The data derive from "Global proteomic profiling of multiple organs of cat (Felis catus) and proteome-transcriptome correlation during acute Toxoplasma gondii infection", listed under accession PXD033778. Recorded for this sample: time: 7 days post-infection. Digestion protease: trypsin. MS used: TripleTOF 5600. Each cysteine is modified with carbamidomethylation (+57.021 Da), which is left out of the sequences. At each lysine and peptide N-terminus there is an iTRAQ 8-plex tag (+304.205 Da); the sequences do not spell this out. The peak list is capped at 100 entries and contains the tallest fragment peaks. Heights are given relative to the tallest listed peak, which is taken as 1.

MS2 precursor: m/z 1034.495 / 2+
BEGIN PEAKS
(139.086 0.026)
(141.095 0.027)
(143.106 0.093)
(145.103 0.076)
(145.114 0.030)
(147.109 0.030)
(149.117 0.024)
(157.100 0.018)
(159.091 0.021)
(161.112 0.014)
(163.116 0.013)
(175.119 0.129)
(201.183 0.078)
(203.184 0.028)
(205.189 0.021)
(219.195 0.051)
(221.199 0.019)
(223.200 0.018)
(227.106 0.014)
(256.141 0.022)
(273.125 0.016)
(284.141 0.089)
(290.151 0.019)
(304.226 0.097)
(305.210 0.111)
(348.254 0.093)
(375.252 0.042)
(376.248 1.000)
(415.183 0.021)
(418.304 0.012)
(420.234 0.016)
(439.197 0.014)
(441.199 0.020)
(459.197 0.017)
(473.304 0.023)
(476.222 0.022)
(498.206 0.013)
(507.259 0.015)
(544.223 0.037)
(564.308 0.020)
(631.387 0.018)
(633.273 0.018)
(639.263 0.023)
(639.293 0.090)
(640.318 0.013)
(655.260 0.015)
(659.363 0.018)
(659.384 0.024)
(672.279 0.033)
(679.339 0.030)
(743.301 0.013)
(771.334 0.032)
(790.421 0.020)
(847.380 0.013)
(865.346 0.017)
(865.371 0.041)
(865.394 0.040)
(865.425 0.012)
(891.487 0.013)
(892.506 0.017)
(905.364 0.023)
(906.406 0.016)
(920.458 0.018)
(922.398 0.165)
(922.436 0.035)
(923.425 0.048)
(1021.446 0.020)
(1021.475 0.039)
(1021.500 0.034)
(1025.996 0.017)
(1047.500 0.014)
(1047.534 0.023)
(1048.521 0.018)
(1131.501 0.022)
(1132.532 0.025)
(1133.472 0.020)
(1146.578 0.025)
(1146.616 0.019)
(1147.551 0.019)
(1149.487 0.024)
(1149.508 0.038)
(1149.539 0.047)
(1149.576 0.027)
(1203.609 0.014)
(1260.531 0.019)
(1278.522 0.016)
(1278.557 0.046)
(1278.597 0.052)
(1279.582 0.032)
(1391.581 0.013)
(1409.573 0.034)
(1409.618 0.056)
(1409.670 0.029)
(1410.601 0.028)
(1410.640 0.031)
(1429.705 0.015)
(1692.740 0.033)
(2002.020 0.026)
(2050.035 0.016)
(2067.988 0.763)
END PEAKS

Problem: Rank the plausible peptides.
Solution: APWMEQVGPEYWDR (confidence 99%)

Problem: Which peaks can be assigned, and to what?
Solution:
y1: 175.119
y2: 290.151
y3: 476.222
y4: 639.293
y6: 865.394
y7: 922.398
y8: 1021.475
y9: 1149.539
y10: 1278.557
y11: 1409.618
y13: 1692.740
b1: 376.248
b2: 473.304
b3: 659.384
b4: 790.421
b6: 1047.534
b7: 1146.578
b8: 1203.609
b10: 1429.705
y3-NH3: 459.197
y6-H2O: 847.380
y7-NH3: 905.364
y9-H2O: 1131.501
y11-H2O: 1391.581
a1: 348.254
a3: 631.387
parent-NH3 2+: 1025.996
parent: 2067.988
int. PW: 284.141
int. PWME: 544.223
int. PWMEQ: 672.279
imm W: 159.091
tag ion: 305.210

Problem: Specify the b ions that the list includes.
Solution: b1, b2, b3, b4, b6, b7, b8 and b10.